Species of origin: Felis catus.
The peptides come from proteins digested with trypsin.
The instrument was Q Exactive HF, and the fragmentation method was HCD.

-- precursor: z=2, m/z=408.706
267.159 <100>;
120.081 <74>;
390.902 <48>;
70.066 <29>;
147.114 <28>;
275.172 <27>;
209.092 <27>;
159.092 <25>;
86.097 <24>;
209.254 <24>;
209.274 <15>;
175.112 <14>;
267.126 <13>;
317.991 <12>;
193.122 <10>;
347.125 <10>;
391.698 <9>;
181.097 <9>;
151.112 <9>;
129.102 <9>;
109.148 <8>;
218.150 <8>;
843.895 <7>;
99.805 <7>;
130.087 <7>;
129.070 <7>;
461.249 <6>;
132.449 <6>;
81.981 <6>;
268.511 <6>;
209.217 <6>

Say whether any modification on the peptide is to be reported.
Yes. The peptide carries the following: cyclisation to pyroglutamate on the N-terminus.

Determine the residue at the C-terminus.
Lysine (K)

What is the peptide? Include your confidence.
* (-17.03)-QPFWGAK, probability 99%

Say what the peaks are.
147.114: y1, 218.150: y2, 275.172: y3, 461.249: y4, 209.092: b2, 129.102: y1-18, 130.087: y1-17, 181.097: a2, 70.066: imm(P), 120.081: imm(F), 159.092: imm(W)

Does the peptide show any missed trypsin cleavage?
It has none.

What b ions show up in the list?
b2.